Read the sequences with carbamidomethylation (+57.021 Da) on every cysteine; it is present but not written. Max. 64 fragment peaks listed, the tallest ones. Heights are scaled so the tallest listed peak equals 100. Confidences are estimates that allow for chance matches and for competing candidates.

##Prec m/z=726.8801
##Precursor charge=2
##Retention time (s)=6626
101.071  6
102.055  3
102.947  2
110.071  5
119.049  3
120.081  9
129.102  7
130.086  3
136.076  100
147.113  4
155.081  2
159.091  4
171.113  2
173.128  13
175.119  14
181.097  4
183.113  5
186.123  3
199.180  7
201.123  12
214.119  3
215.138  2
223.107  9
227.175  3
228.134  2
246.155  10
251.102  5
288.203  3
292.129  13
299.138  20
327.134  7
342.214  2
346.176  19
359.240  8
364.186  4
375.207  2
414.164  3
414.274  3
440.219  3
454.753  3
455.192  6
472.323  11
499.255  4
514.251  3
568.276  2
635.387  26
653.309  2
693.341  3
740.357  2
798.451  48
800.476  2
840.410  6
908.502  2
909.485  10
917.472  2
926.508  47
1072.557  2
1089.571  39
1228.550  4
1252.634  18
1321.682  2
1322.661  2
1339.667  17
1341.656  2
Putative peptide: ISYYQYYLIAR
Estimated probability: 99%
Mods: none
Theoretical neutral mass: 1451.7449 Da
Explained intensity: 82%
Cleavages seen: 10 of 10
Source protein: Long-chain-fatty-acid--CoA ligase ACSBG1 (Acsbg1, Q99PU5)
Protein positions: 130-140
Species: Mus musculus
Precursor neutral mass: 1451.746 Da
Assignments:
imm. Q 101.071
imm. Y 136.076
a2 173.128
y1 175.119
b2-H2O 183.113
internal LI-CO 199.180
b2 201.123
internal SY-CO 223.107
internal LI 227.175
y2 246.155
internal SY 251.102
internal YQ 292.129
internal YY-CO 299.138
internal YY 327.134
y3-NH3 342.214
b3-H2O 346.176
y3 359.240
b3 364.186
internal SYY 414.164
internal YYL 440.219
internal YYQ 455.192
y4 472.323
internal QYYL 568.276
y5 635.387
y6 798.451
y7-NH3 909.485
y7 926.508
y8 1089.571
y9 1252.634
y10 1339.667

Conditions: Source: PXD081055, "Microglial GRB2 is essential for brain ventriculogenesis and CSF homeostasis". Sampled organism(s): Mus musculus. Recorded for this sample: material: whole brain; genotype: wild type (Grb2 fl/fl control). Protease: trypsin. Peptides were fragmented with HCD and the spectra were recorded on Q Exactive Plus.